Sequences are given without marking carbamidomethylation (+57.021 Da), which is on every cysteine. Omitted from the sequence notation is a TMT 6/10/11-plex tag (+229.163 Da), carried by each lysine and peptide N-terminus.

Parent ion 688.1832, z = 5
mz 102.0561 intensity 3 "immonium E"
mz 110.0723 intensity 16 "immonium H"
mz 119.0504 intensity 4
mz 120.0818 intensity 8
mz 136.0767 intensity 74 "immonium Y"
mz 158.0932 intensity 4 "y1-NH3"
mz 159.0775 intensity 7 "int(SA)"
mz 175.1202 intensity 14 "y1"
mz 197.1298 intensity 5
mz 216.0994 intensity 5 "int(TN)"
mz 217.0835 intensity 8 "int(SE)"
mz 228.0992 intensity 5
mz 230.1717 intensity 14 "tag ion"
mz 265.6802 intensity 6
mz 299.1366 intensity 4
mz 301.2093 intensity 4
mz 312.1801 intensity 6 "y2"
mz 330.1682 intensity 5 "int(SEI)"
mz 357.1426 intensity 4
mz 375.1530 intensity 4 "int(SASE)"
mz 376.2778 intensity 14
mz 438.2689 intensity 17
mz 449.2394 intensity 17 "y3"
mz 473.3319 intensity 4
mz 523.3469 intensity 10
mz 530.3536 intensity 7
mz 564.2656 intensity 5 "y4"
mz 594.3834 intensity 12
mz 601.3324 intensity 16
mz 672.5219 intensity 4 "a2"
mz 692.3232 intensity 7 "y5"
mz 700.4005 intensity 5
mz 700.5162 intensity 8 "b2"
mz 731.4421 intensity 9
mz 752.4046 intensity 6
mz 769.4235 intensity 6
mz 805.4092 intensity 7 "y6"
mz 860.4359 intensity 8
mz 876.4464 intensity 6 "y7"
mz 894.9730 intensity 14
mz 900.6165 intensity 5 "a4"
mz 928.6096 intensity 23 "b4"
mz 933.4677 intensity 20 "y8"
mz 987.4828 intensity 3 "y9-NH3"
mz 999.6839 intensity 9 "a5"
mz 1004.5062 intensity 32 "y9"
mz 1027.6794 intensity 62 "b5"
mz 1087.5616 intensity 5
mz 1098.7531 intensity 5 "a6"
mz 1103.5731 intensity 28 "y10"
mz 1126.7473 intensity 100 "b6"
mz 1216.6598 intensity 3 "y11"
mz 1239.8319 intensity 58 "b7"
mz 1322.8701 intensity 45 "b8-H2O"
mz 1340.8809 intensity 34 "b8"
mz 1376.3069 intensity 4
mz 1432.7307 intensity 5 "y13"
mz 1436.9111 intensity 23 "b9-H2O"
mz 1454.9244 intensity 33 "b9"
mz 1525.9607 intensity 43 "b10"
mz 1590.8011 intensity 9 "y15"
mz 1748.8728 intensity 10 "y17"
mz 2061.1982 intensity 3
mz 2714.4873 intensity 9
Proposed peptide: KIPMVVLTNAYSASASEIVAGALQDHHR
Confidence in the match: 0.99
Competing matches: none
Modified residues: only the fixed ones
Error: +2.7 ppm
Protein: C-terminal processing peptidase-3, periplasmic (ctp, Q0KET9)
Species: Cupriavidus necator
Neutral mass: 3435.880 Da

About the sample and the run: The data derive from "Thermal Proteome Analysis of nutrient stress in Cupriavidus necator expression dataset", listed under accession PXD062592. Species of origin: Cupriavidus necator H16. The sample: strain: H16; material: cells. Proteolytic enzyme: trypsin. Note that the instrument was Q Exactive. Multiply charged fragments may be listed at their singly charged m/z, since the data were charge-deconvoluted.